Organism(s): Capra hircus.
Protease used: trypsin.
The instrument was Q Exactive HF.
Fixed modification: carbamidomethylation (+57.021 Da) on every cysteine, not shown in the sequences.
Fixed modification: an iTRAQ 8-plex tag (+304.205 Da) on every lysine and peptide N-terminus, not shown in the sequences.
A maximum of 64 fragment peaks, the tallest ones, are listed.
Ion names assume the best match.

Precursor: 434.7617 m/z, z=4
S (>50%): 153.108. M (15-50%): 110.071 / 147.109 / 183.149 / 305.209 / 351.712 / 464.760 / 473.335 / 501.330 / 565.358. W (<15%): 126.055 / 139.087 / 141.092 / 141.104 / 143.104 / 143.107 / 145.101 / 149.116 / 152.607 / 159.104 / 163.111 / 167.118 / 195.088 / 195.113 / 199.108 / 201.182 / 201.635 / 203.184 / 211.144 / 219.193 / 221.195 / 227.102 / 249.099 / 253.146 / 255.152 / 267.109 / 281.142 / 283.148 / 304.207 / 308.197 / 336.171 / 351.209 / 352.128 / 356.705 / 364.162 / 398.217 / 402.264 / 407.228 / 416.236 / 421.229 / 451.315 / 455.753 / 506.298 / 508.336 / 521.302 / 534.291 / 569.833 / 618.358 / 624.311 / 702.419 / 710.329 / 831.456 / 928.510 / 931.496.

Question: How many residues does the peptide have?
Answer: Peptide length = 11 residues.

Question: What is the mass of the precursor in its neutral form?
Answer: That works out to 1735.018 Da: (m/z − 1.00728) × 4.

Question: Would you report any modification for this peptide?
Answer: No, there is none to report.

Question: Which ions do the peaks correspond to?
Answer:
mz,ion
110.07,immonium H
305.21,whole tag
308.20,int(PPL)
351.71,y4(2+)
364.16,int(PEH)
402.26,b1
407.23,y5-18(2+)
416.24,y5(2+)
451.32,y1
455.75,y6-18(2+)
464.76,y6(2+)
473.34,a2
501.33,b2
508.34,y2
521.30,y7(2+)
534.29,int(PPLPE)
565.36,y3
569.83,y8(2+)
618.36,y9(2+)
702.42,y4
831.46,y5
928.51,y6

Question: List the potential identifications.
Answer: PVPPLPEHGGK (secure)

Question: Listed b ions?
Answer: b1 and b2.